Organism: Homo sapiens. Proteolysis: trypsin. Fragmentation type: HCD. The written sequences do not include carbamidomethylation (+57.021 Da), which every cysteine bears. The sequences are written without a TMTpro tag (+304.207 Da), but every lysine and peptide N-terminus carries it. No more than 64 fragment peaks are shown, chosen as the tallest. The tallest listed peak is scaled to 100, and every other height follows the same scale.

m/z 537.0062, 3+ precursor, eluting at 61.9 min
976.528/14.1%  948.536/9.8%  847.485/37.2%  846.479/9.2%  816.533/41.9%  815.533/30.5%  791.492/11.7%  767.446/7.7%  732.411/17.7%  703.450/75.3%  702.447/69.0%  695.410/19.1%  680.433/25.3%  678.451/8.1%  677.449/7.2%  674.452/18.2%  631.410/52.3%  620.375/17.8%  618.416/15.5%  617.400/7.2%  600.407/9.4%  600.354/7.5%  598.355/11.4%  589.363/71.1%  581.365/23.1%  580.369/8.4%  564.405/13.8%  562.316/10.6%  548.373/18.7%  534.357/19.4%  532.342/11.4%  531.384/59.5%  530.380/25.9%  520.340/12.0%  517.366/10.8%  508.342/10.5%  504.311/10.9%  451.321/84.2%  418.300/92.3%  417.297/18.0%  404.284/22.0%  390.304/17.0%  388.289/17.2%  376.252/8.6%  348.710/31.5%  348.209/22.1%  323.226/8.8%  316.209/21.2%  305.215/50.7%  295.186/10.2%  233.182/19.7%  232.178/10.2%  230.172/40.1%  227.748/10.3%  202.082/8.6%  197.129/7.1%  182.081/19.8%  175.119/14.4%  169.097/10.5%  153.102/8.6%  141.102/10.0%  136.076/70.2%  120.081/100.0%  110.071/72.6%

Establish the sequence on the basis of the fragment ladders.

The precursor appears at m/z 537.0062 with charge 3+; its neutral mass is 1607.997 Da.

y series | from C-terminus | start H2O + H+ (19.018):
y1 451.321: +432.303 = K(+304.21)
y2 598.355: +147.034 = M(+15.99)
y3 695.410: +97.055 = P
Mass difference, last y ion to MH+: 913.59 = residues not identified by this step

b ions, from the N-terminus, starting at a proton (1.007):
b1 404.284: +403.277 = V with the terminal +304.21
b2 532.342: +128.058 = Q
b3 589.363: +57.021 = G
b4 702.447: +113.084 = L/I
b5 815.533: +113.086 = L/I

Between the cleavages of b 815.533 and y 695.410, by the precursor mass: 99.07 = V

The spectrum matches VQGLLVPM(+15.99)K, whose calculated mass is 1607.993 Da. The steps do not tell L from I, so the letters chosen there are not shown by the ladders.

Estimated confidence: 99%
Peaks accounted for: y(1) at 451.321 | y(2) at 598.355 | y(3) at 695.410 | y(3)^2 at 348.209 | b(1) at 404.284 | b(2) at 532.342 | b(3) at 589.363 | b(4) at 702.447 | b(5) at 815.533 | y(2)-CH4SO at 534.357 | y(3)-CH4SO at 631.410 | y(3)-CH4SO^2 at 316.209 | a(4) at 674.452 | tag ion at 305.215